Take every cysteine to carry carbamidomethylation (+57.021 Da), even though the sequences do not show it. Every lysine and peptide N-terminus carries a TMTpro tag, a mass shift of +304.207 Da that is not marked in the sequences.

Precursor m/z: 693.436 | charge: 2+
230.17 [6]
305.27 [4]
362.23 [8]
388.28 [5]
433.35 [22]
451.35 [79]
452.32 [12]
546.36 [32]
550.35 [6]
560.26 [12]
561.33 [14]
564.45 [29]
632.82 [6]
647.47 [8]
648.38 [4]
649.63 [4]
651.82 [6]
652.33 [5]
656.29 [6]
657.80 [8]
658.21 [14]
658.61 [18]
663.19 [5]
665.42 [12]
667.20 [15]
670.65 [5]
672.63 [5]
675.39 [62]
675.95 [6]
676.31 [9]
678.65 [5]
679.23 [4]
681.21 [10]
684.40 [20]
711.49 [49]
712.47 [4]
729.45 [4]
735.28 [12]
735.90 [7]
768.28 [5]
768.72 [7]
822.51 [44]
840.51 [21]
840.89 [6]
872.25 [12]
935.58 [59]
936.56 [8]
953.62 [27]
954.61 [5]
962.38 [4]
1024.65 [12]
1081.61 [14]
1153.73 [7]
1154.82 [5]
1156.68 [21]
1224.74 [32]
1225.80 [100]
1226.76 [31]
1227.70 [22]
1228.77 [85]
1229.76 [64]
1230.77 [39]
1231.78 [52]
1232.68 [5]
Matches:
1. GALEFIK (99%)
PTMs: only the fixed ones
Protein's organism: Streptomyces formicae
Precursor neutral mass: 1384.857 Da
Marked peaks: 362.23 is b1, 433.35 is b2 or y1-H2O, 451.35 is y1, 452.32 is y1 iso1, 546.36 is b3, 564.45 is y2, 647.47 is a4, 675.39 is b4, 684.40 is parent-H2O(2+), 711.49 is y3, 712.47 is y3 iso1, 822.51 is b5, 840.51 is y4, 935.58 is b6, 953.62 is y5, 954.61 is y5 iso1, 1024.65 is y6

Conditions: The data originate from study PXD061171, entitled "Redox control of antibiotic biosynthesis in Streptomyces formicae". Species sampled: Streptomyces formicae. Sample details: material: whole-cell biomass; medium: SFM agar; time: 5 days growth. The protease used was trypsin. How were the spectra acquired? On Orbitrap Eclipse, using CID. The fragment scans are low resolution (about ±0.5 m/z).